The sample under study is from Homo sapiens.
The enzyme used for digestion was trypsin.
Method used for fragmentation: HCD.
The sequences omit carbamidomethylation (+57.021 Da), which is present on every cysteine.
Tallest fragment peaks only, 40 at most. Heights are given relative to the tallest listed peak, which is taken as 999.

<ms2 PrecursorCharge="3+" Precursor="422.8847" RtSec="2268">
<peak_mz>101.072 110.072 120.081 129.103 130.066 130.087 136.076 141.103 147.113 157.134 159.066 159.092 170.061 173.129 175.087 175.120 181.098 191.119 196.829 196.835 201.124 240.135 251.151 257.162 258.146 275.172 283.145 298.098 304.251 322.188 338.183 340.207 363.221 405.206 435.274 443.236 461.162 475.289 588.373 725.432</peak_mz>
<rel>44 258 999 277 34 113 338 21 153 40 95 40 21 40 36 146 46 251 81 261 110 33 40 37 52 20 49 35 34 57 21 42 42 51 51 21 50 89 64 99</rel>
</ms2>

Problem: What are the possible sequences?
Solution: AFYCHISLQK 99%

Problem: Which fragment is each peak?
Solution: 147.113: y1, 275.172: y2, 475.289: y4, 588.373: y5, 725.432: y6, 363.221: y6++, 443.236: y7++, 129.103: y1-H2O, 130.087: y1-NH3, 257.162: y2-H2O, 258.146: y2-NH3, 191.119: a2, 173.129: IS-CO internal, 201.124: IS internal, 251.151: HI internal, 298.098: CH internal, 338.183: HIS internal, 461.162: YCH internal, 101.072: imm Q, 110.072: imm H, 120.081: imm F, 136.076: imm Y

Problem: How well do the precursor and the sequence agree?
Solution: The deviation from the calculated m/z of 422.8815 is +7.6 ppm.

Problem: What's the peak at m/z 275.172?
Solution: The peak at m/z 275.172 is y2: the last 2 residues (QK), charge 1+.